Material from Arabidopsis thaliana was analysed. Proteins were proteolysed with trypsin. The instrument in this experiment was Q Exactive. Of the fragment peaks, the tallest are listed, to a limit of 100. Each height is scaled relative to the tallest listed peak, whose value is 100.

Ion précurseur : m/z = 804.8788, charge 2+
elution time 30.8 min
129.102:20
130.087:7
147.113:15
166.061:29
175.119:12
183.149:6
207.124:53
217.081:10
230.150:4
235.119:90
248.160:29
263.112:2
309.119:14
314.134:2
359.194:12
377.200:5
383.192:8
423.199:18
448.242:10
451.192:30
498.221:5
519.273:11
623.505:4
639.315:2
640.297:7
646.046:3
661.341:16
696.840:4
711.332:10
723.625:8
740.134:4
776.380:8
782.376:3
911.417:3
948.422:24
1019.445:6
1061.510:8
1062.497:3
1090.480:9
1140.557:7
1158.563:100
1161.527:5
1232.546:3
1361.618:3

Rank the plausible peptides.
1. SEPHPIGDDAAAAETK (confidence 99%)

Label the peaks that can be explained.
y12 (1158.563), internal-PH (235.119), internal-PH-CO (207.124), b4 (451.192), y2 (248.160), y1-H2O (129.102), a4 (423.199), b6 (661.341), y1 (147.113), y3-H2O (359.194), y5 (519.273), b2 (217.081), y4 (448.242), b11 (1090.480), y11 (1061.510), y8 (776.380), internal-PIGD (383.192), y1-NH3 (130.087), y12-H2O (1140.557), b10 (1019.445), y3 (377.200), b12 (1161.527), internal-PIGDD (498.221), y14++ (696.840), y2-H2O (230.150), b14 (1361.618), b13 (1232.546), y13-H2O++ (639.315), b3 (314.134)

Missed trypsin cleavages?
Count: 0.

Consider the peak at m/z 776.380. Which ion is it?
mz=776.380; ion=y8; description=the last 8 residues (DAAAAETK), charge 1+